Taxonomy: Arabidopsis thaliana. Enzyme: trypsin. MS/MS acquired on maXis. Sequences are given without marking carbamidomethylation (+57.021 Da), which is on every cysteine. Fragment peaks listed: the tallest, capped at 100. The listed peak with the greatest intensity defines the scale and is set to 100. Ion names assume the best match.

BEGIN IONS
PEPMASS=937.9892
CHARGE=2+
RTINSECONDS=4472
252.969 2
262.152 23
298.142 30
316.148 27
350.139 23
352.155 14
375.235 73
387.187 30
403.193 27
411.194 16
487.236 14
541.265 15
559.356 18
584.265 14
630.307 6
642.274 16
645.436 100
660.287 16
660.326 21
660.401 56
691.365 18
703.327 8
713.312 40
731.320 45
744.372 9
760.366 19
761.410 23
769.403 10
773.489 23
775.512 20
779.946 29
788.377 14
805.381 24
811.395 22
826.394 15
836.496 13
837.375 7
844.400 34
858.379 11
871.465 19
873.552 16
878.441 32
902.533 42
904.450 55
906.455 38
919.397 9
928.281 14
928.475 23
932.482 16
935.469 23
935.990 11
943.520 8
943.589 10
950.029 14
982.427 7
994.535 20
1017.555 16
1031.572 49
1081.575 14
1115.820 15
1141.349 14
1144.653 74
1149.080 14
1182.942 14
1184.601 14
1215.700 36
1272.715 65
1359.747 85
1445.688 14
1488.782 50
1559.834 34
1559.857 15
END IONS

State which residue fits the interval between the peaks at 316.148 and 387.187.
Peak-to-peak difference 71.039; matches alanine (A), residue mass 71.037.

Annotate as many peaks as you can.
{"262.152": "y2 +SR", "375.235": "y3 +L", "559.356": "y5 +AL", "660.401": "y6 +T", "773.489": "y7 +I", "902.533": "y8 +E", "1031.572": "y9 +E", "1144.653": "y10 +L", "1215.700": "y11 +A", "1272.715": "y12 +G", "1359.747": "y13 +S", "1488.782": "y14 +E", "1559.834": "y15 +A", "316.148": "b3 +ESV", "387.187": "b4 +A", "660.287": "b7 +ESG", "731.320": "b8 +A", "844.400": "b9 +L", "298.142": "b3-H2O", "642.274": "b7-H2O", "713.312": "b8-H2O", "826.394": "b9-H2O", "703.327": "a8"}

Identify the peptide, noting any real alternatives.
ESVAESGALEEITALLSR
Conf.: 99%

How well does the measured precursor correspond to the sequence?
+0.3 ppm, based on a calculated m/z of 937.9889.